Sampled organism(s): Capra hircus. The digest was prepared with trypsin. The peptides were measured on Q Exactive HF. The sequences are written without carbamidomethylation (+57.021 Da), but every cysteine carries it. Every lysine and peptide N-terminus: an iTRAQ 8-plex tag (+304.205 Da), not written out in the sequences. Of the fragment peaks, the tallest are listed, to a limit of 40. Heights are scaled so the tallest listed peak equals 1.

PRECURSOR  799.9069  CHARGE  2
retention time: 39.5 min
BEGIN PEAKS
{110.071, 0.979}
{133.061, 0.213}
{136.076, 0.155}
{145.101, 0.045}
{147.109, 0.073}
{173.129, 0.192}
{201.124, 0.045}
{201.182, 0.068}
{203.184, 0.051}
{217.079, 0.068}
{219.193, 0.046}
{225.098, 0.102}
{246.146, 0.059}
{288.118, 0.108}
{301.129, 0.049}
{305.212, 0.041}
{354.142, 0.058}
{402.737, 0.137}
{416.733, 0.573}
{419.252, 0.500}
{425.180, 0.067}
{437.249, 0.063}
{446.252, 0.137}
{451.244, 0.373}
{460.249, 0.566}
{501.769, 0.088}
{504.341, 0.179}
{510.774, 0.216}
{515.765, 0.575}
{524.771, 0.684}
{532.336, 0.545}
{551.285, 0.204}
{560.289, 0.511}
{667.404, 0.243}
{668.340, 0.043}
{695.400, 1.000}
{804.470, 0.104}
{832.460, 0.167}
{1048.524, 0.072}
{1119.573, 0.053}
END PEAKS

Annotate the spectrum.
ion	m/z
y(1)	133.061
y(2)	246.146
y(5)	551.285
b(1)	419.252
b(2)	532.336
b(3)	695.400
b(4)	832.460
b(5)++	460.249
b(6)	1048.524
b(6)++	524.771
b(7)	1119.573
b(7)++	560.289
b(5)-H2O++	451.244
b(6)-H2O++	515.765
b(9)-H2O++	668.340
a(2)	504.341
a(3)	667.404
a(4)	804.470
int. SI-CO	173.129
int. SI	201.124
int. HS	225.098
int. SEA	288.118
int. YH	301.129
int. HSE	354.142
immonium H	110.071
immonium Y	136.076
intact tag	305.212

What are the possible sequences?
NLYHSEAFSIN
Match confidence: 0.99

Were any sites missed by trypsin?
It has none.

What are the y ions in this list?
y1, y2 and y5.